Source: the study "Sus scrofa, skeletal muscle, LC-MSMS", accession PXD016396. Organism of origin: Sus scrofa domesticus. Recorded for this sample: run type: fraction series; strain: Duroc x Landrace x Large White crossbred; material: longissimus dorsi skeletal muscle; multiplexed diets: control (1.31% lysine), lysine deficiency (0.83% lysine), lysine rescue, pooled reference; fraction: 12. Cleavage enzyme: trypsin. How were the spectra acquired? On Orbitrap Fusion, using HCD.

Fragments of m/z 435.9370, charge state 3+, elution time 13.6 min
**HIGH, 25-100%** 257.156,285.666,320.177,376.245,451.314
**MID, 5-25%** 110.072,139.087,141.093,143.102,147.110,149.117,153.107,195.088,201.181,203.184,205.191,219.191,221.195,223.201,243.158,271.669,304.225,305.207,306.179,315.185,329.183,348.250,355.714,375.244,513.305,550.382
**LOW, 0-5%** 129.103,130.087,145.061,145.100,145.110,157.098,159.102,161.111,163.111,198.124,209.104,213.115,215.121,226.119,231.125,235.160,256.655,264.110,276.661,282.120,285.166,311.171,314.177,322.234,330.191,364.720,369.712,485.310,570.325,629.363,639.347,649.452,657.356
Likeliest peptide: [iTRAQ8plex]-AHGSVVK[iTRAQ8plex]
Posterior probability: 95%
Molecular formula: C44[13C]14H100N16[15N]2O15
Error: -10.3 ppm
Intensity explained: 58%
Cleavages seen: 6 of 6
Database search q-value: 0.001
Precursor neutral mass: 1304.789 Da
Residues the ladder does not order: none
Ions assigned:
- 451.314: y1+
- 550.382: y2+
- 649.452: y3+
- 376.245: b1+
- 513.305: b2+
- 257.156: b2++
- 570.325: b3+
- 285.666: b3++
- 657.356: b4+
- 329.183: b4++
- 276.661: b3-H2O++
- 639.347: b4-H2O+
- 320.177: b4-H2O++
- 369.712: b5-H2O++
- 348.250: a1+
- 485.310: a2+
- 629.363: a4+
- 145.061: internal-GS
- 195.088: internal-HG
- 110.072: imm. H